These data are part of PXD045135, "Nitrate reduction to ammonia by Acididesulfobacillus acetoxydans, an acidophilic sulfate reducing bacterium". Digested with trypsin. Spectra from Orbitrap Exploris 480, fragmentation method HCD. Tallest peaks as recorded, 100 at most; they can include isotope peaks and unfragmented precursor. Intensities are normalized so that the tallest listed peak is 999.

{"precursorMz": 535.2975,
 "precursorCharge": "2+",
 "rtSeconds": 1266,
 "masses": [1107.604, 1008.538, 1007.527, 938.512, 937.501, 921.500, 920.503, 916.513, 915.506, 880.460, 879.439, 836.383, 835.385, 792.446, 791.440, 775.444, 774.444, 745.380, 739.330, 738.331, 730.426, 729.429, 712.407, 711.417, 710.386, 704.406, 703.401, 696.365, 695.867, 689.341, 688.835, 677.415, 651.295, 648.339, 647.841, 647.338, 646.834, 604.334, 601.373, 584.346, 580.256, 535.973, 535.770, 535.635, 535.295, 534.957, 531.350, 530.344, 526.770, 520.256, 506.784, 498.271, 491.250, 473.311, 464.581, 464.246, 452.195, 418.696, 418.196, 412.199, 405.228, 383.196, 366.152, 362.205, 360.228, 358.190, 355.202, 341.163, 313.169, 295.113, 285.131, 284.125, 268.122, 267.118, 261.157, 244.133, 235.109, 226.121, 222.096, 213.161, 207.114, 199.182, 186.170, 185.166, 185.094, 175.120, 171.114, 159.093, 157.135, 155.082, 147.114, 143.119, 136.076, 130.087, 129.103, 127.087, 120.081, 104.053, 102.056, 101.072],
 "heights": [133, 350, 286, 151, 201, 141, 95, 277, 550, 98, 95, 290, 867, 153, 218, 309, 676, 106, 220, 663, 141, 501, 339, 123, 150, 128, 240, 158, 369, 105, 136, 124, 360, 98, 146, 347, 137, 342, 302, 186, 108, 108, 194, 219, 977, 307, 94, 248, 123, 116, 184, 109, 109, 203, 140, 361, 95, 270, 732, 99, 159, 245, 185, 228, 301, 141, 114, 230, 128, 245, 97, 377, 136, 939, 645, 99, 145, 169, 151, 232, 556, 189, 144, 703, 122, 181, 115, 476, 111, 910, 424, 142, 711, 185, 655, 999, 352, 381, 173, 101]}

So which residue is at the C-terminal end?
The residue is lysine (K).

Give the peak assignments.
ion	m/z
imm(Q)	101.072
a2+	127.087
y1-H2O+	129.103
y1-NH3+	130.087
y1+	147.114
b2+	155.082
imm(W)	159.093
y2-NH3+	244.133
y2+	261.157
a3+	313.169
b3+	341.163
y3+	360.228
internal PWQ	412.199
b4-NH3+	452.195
y4+	473.311
y8-NH3++	498.271
y8++	506.784
precursor++	535.295
b5-NH3+	580.256
y5-NH3+	584.346
y5+	601.373
y6-NH3+	712.407
y6+	729.429
y6+ 13C	730.426
y7+	915.506
y7+ 13C	916.513

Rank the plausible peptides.
GPWQQIVNK [confident, 99%]
Further peaks fit a co-eluting peptide: MYAVIETGGK, 2+, precursor 534.78. Ions: b2+ 295.113, y4+ 362.205, b3+ 366.152, y5+ 491.250, y6+ 604.334, y7+ 703.401, y8+ 774.444, y9+ 937.501